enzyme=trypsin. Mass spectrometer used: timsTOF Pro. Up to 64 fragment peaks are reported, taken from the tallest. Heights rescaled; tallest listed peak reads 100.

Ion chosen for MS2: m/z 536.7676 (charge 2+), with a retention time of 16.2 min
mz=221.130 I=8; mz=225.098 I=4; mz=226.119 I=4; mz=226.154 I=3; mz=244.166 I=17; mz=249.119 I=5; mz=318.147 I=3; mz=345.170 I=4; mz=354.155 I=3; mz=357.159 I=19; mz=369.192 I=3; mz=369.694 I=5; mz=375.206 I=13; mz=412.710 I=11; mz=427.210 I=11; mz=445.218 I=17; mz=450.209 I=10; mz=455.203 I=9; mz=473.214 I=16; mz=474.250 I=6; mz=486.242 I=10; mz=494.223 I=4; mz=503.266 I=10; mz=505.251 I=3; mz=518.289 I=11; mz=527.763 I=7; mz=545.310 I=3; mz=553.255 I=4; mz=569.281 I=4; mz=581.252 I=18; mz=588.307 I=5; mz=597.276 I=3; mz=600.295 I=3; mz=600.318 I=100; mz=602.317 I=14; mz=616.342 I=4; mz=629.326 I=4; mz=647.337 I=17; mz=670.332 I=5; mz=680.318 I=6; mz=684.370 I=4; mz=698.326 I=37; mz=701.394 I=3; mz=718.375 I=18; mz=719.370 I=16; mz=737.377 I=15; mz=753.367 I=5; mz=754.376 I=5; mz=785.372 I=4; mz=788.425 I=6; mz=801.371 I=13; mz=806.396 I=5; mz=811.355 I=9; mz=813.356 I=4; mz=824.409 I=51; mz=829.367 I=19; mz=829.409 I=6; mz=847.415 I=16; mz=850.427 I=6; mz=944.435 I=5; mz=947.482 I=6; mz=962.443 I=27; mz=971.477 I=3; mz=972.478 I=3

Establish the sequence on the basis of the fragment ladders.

Given a precursor m/z of 536.7676 and a charge of 2+, the neutral mass equals 1071.521 Da.

y ladder (C-terminus first), start = water + proton (19.018):
y2 244.166: +225.148 = a mass that would fit K + P
y3 375.206: +131.040 = M
y4 503.266: +128.060 = Q
y5 600.318: +97.052 = P
y6 737.377: +137.059 = H
y7 824.409: +87.032 = S
y8 971.477: +147.068 = F
Last y ion to whole peptide (MH+): 101.05 = T

b ions read from the N-terminal end; the starting point is a proton (1.007):
b 473.214: +472.207 = a gap (residues unknown)
b 698.326: +225.112 = a mass that would fit P + Q
b 829.367: +131.041 = M
MH+ less water exceeds the last b ion by 225.15, corresponding to a mass that would fit K + P

Partial sequence: TFSHPQM[225.148].

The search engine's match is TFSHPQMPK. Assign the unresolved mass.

Gap 225.148 -> PK (225.148)
The whole peptide comes to 1071.517 Da, against 1071.521 measured.

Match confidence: 99%
Fragment annotation: {"221.130": "a2", "225.098": "int. SH", "226.119": "int. PQ", "226.154": "y2-H2O", "244.166": "y2", "318.147": "b3-H2O", "357.159": "int. PQM", "369.192": "y6^2", "375.206": "y3", "412.710": "y7^2", "445.218": "a4", "450.209": "int. SHPQ", "455.203": "b4-H2O", "473.214": "b4", "486.242": "y8^2", "503.266": "y4", "527.763": "precursor-H2O^2", "600.318": "y5", "670.332": "a6", "680.318": "b6-H2O", "698.326": "b6", "737.377": "y6", "801.371": "a7", "806.396": "y7-H2O", "811.355": "b7-H2O", "824.409": "y7", "829.367": "b7", "971.477": "y8", "972.478": "y8+i"}